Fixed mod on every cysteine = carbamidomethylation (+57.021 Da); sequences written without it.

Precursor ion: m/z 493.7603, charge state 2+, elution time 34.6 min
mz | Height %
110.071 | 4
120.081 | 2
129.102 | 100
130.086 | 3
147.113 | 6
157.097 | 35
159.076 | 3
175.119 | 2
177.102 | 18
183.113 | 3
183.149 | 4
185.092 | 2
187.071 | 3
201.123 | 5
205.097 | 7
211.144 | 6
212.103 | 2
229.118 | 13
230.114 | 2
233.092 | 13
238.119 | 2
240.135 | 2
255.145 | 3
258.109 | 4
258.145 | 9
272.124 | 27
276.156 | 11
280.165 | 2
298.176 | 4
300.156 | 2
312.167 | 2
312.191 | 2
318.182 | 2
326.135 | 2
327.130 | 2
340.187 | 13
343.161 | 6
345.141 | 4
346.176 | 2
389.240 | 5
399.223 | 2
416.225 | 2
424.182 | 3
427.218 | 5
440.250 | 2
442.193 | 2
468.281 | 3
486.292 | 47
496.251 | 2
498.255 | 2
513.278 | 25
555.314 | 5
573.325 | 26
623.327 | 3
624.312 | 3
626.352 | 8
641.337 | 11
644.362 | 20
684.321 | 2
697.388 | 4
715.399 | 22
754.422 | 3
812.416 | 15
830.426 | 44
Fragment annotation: y1 +K (147.113), y2 +E (276.156), y3 +L (389.240), y4 +P (486.292), y5 +S (573.325), y6 +A (644.362), y7 +A (715.399), y8 +D (830.426), b1 +(+43.01)-I (157.097), b2 +D (272.124), b3 +A (343.161), y1-NH3 (130.086), y2-H2O (258.145), y4-H2O (468.281), y5-H2O (555.314), y6-H2O (626.352), y7-H2O (697.388), y8-H2O (812.416), a1 (129.102), internal-AS (159.076), internal-PL-CO (183.149), internal-SP (185.092), internal-DA (187.071), internal-PL (211.144), internal-AAS-H2O (212.103), internal-AAS (230.114), internal-DAA (258.109), internal-SPL-H2O (280.165), internal-SPL (298.176), internal-PLE (340.187), internal-DAAS (345.141), internal-SPLE (427.218)
First choice: (+43.01)-IDAASPLEK 0.99
Modified residues: carbamylation on the N-terminus
Chemical formula: C42H71N11O16
Monoisotopic mass: 985.5080 Da
Share of listed intensity explained: 75%
Bonds covered: 8 of 8
Precursor neutral mass: 985.506 Da
Order taken from the database: none

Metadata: Species: Homo sapiens. Enzyme: trypsin. Fragmented by HCD.